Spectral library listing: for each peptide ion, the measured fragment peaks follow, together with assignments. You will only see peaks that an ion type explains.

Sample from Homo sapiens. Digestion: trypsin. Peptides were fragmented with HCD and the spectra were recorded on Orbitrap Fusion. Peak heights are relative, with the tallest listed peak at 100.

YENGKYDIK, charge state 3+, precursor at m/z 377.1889
<peaks>
129.103 45% "y1-18"
130.087 16% "y1-17"
136.076 100% "imm. Y"
147.113 29% "y1"
186.124 5% "internal GK"
242.188 3% "y2-18"
260.198 29% "y2"
265.119 12% "a2"
279.100 1% "internal YD"
293.115 2% "b2"
362.206 4% "y6^2"
375.227 2% "y3"
464.215 6% "internal GKYD"
474.744 2% "y8-18^2"
475.240 5% "y8-17^2"
538.290 7% "y4"
575.253 2% "b5-17"
723.408 5% "y6"
</peaks>
Probability: 0.99

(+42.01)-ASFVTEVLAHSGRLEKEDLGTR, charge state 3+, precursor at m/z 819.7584
<peaks>
173.129 7% "internal VT-28"
175.119 16% "y1"
185.129 10% "internal LA"
201.088 7% "b2"
201.124 12% "internal VT"
320.164 10% "a3"
330.144 27% "b3-18"
348.156 26% "b3"
446.273 24% "y4"
447.218 14% "b4"
530.263 9% "b5-18"
544.277 6% "y5-17"
548.274 7% "b5"
659.312 10% "b6-18"
677.320 6% "b6"
680.864 10% "y12^2"
749.390 15% "y13^2"
784.908 33% "y14^2"
801.426 9% "y7-17"
811.413 10% "b15-18^2"
841.451 26% "y15^2"
890.984 22% "y16^2"
955.510 30% "y17^2"
997.037 6% "y18-18^2"
997.527 7% "y18-17^2"
1006.032 100% "y18^2"
1055.568 42% "y19^2"
1129.113 7% "y20^2"
</peaks>
Probability: 0.99

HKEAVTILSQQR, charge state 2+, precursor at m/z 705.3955
<peaks>
158.093 3% "y1-17"
173.129 8% "internal VT-28"
175.120 20% "y1"
201.124 5% "internal VT"
215.140 6% "internal TI"
240.135 4% "internal KE-18"
248.151 11% "b2-18"
258.145 4% "internal KE"
266.163 30% "b2"
377.195 9% "b3-18"
395.206 6% "b3"
466.244 7% "b4"
518.271 6% "y4"
537.316 4% "a5"
565.312 10% "b5"
631.354 10% "y5"
636.870 19% "y11^2"
696.892 5% "parent-17^2"
744.440 9% "y6"
845.488 32% "y7"
944.557 18% "y8"
1015.594 33% "y9"
1126.632 4% "y10-18"
1127.615 4% "y10-17"
1144.638 100% "y10"
1272.736 15% "y11"
</peaks>
Probability: 0.99

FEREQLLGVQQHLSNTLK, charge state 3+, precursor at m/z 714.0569
<peaks>
147.112 66% "y1"
202.082 11% "internal SN"
228.134 11% "internal VQ"
260.196 21% "y2"
406.737 22% "y7^2"
525.786 14% "y9-18^2"
526.280 16% "y9-17^2"
562.324 44% "y5"
612.834 10% "y11^2"
675.404 54% "y6"
690.318 34% "b5"
708.385 35% "parent-17^3"
733.382 40% "b12^2"
789.918 27% "b13^2"
803.403 58% "b6"
812.462 67% "y7"
881.946 12% "b15-17^2"
890.456 37% "b15^2"
916.487 55% "b7"
923.488 37% "y8-17"
931.978 42% "b16-18^2"
932.476 57% "b16-17^2"
940.523 33% "y8"
940.985 22% "b16^2"
941.489 39% "b16^2 iso1"
973.507 100% "b8"
1051.552 24% "y9-17"
1068.580 28% "y9"
1072.574 71% "b9"
1200.639 38% "b10"
1224.675 21% "y11"
1300.692 14% "a11"
1328.699 49% "b11"
</peaks>
Probability: 0.99